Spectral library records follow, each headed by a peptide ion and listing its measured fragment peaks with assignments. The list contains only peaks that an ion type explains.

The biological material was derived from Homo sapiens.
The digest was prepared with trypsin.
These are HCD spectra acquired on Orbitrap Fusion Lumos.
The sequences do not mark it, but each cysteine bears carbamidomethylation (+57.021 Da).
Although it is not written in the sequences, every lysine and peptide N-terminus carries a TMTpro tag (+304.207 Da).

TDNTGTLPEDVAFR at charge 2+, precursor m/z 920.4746
175.119 23 y1
305.161 7 y2-NH3
305.214 6 intact tag
322.187 4 y2
342.129 14 internal PED
376.197 5 y3-NH3
393.224 7 y3
406.262 14 b1
441.198 5 internal PEDV
492.293 100 y4
512.235 5 internal PEDVA
521.289 34 b2
607.320 17 y5
635.332 8 b3
736.380 7 b4
793.400 7 b5
816.388 6 y7-NH3
833.414 35 y7
876.438 8 b6-H2O
894.449 25 b6
911.468 17 precursor-H2O++
946.498 10 y8
979.535 7 a7
989.521 12 b7-H2O
1007.532 41 b7
1047.547 7 y9
1205.615 11 y11
1233.626 4 b9
1302.636 7 y12-NH3
1319.658 69 y12
1348.654 22 b10
1434.684 17 y13
1447.717 4 b11
1518.758 6 b12
Est. probability: 99%

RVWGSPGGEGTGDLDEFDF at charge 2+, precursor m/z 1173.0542
120.081 16 immonium F
263.103 18 y2-H2O
281.113 11 y2
341.145 8 internal PGGE
461.315 17 b1
532.390 8 a2
615.831 13 b9++
718.468 8 a3
746.464 11 b3
780.890 69 b13++
781.391 100 b13++ isotope
803.485 9 b4
837.433 9 b14++
862.521 20 a5
873.491 13 b5-NH3
890.515 37 b5
894.945 62 b15++
950.960 8 b16-NH3++
959.465 24 b16++
1090.513 9 b18++
1101.608 9 b8
1164.549 12 precursor-NH3++
1230.656 19 b9
1287.677 8 b10
1445.747 9 b12
1560.770 21 b13
1561.773 29 b13 isotope
1788.880 11 b15
Est. probability: 99%

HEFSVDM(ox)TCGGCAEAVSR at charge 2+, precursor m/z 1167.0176
175.119 5 y1
262.151 3 y2
305.214 5 intact tag
414.278 7 a1
432.256 10 y4
442.273 17 b1
543.322 2 a2
561.297 2 y5
571.316 12 b2
632.338 2 y6
690.391 3 a3
718.383 10 b3
777.421 2 a4
787.407 3 b4-H2O
792.364 2 y7
805.415 6 b4
876.490 4 a5
904.482 5 b5
906.407 5 y9
991.516 4 a6
1019.511 16 b6
1066.438 8 y10
1102.551 2 b7-CH4SO
1135.017 100 precursor-CH4SO++
1150.458 2 y11-NH3
1158.014 3 precursor-H2O++
1250.523 19 y12-CH4SO
1314.521 7 y12
1365.551 8 y13-CH4SO
1429.548 4 y13
1464.622 4 y14-CH4SO
1528.614 2 y14
1551.649 5 y15-CH4SO
1615.650 5 y15
1698.720 8 y16-CH4SO
1762.719 3 y16
1827.762 8 y17-CH4SO
1891.753 2 y17
Est. probability: 99%